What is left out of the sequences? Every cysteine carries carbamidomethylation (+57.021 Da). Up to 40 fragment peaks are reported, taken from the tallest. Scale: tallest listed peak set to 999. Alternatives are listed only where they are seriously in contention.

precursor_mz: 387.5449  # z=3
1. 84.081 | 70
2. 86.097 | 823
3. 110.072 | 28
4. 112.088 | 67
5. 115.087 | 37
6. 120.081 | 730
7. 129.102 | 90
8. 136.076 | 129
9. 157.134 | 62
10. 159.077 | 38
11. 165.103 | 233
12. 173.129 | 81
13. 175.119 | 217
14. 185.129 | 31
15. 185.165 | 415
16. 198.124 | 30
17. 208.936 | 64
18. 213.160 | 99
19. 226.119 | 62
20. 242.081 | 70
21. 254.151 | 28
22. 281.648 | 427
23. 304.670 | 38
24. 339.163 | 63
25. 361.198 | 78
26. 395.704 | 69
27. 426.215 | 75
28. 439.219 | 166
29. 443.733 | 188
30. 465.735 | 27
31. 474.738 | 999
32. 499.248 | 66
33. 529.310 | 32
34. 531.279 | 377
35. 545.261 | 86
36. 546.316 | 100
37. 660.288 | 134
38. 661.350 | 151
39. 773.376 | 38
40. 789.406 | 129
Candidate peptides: {"VLASLDACRR": "very strong"}
PTMs: only the fixed ones
Elemental formula: C47H85N17O15S
Precursor error: -0.3 ppm
Matched intensity: 62%
Bonds covered: 7 of 9
Fragment annotation:
y1 +R: 175.119
y4++ +ACR: 281.648
y5++ +D: 339.163
y6++ +L: 395.704
y7++ +S: 439.219
y8++ +A: 474.738
y9++ +L: 531.279
b2 +VL: 213.160
y4-NH3: 545.261
y5-NH3: 660.288
y6-NH3: 773.376
y8-H2O++: 465.735
a2: 185.165
LA-CO internal: 157.134
AS internal: 159.077
LA internal: 185.129
immonium L/I: 86.097
immonium R-NH3: 112.088

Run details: The peptides come from proteins digested with trypsin. Peptides were fragmented with HCD and the spectra were recorded on Q Exactive.